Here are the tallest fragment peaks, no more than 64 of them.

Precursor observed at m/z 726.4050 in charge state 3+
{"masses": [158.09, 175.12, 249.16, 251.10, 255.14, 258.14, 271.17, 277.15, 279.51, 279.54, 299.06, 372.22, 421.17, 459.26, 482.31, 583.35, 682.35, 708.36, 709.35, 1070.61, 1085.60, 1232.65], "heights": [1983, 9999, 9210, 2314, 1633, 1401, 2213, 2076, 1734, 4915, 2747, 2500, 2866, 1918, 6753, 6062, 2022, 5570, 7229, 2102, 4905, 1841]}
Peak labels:
- y1 +R, 175.12
- y4 +PIP, 482.31
- y5 +T, 583.35
- y9, 1085.60
- y10 +F, 1232.65
- b2 +YI, 277.15
- y1-NH3, 158.09
- y2-NH3, 255.14
- a2, 249.16
Candidates:
- YITQTPLKFPEYITPIPR: fairly high
Modifications: none
Matched intensity: 53%
Backbone bonds with an ion: 6 of 17
Protein match: Serine/threonine-protein kinase KIN4 (KIN4, Q01919)
Precursor neutral mass: 2176.193 Da
Residues whose order the peaks leave open: Y1-I2, T3-K8, P10-I13, P15-P17

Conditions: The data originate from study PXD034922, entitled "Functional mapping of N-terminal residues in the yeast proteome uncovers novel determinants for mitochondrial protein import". The sample comes from Saccharomyces cerevisiae. The study tests whether N-terminal acetyltransferases NatA, NatB and NatC bind translating ribosomes that make specific sets of proteins, especially mitochondrial precursors for NatC. Protein A-tagged catalytic subunits (Ard1p, Nat3p, Mak3p) were immunoprecipitated by selective translating ribosome affinity purification, with an untagged strain as control. Co-purified proteins were identified by label-free LC-MS/MS in two independent experiments. The sample: strain: BY4741; material: cells; genotype: ARD1-protein A tagged; treatment: bait Ard1p (NatA); extract: IgG affinity purification of translating ribosomes (sel-TRAP). Digestion was done with trypsin. Note that the data were acquired on Q Exactive with HCD fragmentation.